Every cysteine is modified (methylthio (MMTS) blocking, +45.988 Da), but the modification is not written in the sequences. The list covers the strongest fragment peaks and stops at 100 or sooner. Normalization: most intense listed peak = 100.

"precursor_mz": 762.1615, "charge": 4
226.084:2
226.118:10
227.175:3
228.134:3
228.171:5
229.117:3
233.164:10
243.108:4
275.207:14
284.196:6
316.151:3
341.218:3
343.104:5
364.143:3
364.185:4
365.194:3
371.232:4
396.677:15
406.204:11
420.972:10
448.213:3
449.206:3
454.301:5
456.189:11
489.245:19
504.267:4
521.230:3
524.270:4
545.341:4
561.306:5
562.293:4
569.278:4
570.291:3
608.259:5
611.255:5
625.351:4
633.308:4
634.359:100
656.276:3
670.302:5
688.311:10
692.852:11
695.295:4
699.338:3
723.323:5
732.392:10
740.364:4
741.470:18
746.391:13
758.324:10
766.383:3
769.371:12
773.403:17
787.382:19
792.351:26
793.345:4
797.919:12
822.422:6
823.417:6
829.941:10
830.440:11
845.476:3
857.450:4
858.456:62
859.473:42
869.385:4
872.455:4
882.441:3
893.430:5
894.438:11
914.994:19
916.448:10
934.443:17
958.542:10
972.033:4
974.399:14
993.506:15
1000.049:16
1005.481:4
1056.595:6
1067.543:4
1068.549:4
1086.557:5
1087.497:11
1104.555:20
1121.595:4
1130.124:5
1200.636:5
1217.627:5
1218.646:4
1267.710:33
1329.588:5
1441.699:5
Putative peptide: ATAESDLVFLGLIGIYDPPRNETAGAVKK
Reliability: 90%
Modified residues: none | Calculated monoisotopic mass: 3044.6183 Da | Mass error: -0.4 ppm | Cleavages seen: 11 of 28 | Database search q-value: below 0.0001 | Precursor neutral mass: 3044.617 Da
Peak annotations:
y2: 275.207
y12: 1267.710
y12^2: 634.359
y14^2: 773.403
y15^2: 829.941
y16^2: 858.456
y17^2: 914.994
y19^2: 1000.049
y20^2: 1056.595
y21^2: 1130.124
b7: 688.311
b8: 787.382
b9: 934.443
b11: 1104.555
b12: 1217.627
y12-H2O^2: 625.351
b3-H2O: 226.118
b7-H2O: 670.302
b8-H2O: 769.371
b9-H2O: 916.448
internal LI: 227.175
internal GAV: 228.134
internal VK: 228.171
internal DL: 229.117
internal LGL: 284.196
internal SDL: 316.151
internal GLIG: 341.218
internal GIYD: 449.206
y15^2+i: 830.440
Further peaks fit a co-eluting peptide: HDNPFFTDLNQVLIEDELK/3 at m/z 763.05, with y4 504.267, b5 611.255, y5 633.308, y6 746.391, b6 758.324, y7 859.473, y8 958.542, b8 974.399, y10 1200.636, b11 1329.588

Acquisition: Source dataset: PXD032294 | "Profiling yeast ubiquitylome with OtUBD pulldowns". The sample was prepared from Saccharomyces cerevisiae. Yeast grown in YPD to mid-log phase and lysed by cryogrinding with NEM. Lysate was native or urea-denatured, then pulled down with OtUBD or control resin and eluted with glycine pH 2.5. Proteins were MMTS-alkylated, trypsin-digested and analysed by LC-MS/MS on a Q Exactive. Digestion was done with trypsin. Spectra from Q Exactive.